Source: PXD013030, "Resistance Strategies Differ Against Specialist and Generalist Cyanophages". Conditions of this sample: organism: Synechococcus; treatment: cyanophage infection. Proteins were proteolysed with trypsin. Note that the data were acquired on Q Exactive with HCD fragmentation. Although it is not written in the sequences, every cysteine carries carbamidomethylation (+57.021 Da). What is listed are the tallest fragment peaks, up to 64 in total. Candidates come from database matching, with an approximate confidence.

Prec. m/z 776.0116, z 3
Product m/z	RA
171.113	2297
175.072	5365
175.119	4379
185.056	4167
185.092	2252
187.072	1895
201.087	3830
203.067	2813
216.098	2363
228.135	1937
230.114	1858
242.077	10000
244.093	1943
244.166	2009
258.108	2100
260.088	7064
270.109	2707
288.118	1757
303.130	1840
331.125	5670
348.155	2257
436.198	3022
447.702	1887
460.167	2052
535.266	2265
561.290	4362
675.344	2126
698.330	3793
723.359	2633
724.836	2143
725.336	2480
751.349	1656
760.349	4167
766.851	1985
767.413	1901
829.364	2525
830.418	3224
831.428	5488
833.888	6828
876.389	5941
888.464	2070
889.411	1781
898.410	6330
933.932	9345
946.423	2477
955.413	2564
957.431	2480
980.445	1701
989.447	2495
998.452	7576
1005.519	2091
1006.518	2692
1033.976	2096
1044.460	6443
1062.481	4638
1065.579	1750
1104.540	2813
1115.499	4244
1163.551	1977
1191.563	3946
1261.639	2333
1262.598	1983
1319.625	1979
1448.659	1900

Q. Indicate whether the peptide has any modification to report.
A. Negative.

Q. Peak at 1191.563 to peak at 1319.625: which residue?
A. gap=128.062; residue=glutamine (Q); residue mass=128.059

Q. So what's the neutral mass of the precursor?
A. The neutral mass is 2325.013 Da, from (m/z − 1.00728) × 3.

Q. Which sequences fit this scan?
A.
  DSGAEAEFAEQSSESKEHAGLF: 99%

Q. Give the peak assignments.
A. {"y8": 888.464, "y10": 1104.540, "y11": 1191.563, "y12": 1319.625, "y13": 1448.659, "y13++": 724.836, "y14++": 760.349, "y15++": 833.888, "y16++": 898.410, "y17++": 933.932, "y18++": 998.452, "y19++": 1033.976, "y20++": 1062.481, "b2": 203.067, "b3": 260.088, "b4": 331.125, "b5": 460.167, "y14-H2O++": 751.349, "y16-H2O++": 889.411, "y18-H2O++": 989.447, "b2-H2O": 185.056, "b3-H2O": 242.077, "a2": 175.072, "a4": 303.130, "int GL": 171.113, "int AE": 201.087, "int QS": 216.098, "int EQ-CO": 230.114, "int EQ": 258.108, "int AEF": 348.155, "y13++ iso1": 725.336}

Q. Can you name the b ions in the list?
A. b2, b3, b4 and b5.

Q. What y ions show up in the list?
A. y8, y10, y11, y12, y13, y14, y15, y16, y17, y18, y19 and y20.

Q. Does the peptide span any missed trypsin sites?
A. The count is 1, after K16.